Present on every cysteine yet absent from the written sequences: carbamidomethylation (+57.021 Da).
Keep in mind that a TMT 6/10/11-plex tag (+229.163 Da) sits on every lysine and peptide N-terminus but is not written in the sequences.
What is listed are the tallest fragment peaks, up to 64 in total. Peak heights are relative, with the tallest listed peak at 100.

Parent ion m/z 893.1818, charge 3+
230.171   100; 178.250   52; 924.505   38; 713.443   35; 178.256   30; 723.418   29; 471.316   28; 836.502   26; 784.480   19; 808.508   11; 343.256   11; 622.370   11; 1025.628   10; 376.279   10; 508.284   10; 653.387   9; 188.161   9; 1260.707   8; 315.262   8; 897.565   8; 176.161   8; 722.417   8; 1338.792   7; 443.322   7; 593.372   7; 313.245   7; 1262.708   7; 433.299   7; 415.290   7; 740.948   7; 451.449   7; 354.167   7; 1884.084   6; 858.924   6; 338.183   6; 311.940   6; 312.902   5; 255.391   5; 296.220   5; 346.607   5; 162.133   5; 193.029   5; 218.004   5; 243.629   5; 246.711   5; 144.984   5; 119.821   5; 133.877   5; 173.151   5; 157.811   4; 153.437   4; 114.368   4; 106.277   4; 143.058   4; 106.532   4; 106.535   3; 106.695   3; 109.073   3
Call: LQLEALQQGEGKPSSGYGK
Certainty: almost certain
Chemical formula: C110[13C]12H200N27[15N]3O36 | Monoisotopic mass: 2676.5055 Da | Mass error: +6.7 ppm | Matched intensity: 45% | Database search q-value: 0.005 | Protein match: GTP diphosphokinase (Dhaf_3609, B8FQT9) | Organism: Desulfitobacterium hafniense | Measured neutral mass: 2676.524 Da
Fragment assignments:
  230.171 cleaved tag
  315.262 a1
  343.256 b1
  376.279 y1
  415.290 y2-18
  433.299 y2
  443.322 a2
  471.316 b2
  653.387 y4
  713.443 b4
  784.480 b5
  897.565 b6
  924.505 y7
  1025.628 b7
  1338.792 y9

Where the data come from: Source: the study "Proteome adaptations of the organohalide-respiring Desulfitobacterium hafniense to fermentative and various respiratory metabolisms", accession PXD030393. This one is from Desulfitobacterium hafniense DCB-2. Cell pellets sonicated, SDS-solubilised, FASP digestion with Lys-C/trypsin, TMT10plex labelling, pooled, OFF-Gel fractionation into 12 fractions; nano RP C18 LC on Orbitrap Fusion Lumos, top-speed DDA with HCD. Sample conditions: strain: DCB-2; material: cells; extract: OFF-Gel peptide fraction; fraction: 07. The protein sample was treated with trypsin for digestion. The fragmentation method was HCD, and the measurements were made on Orbitrap Fusion Lumos.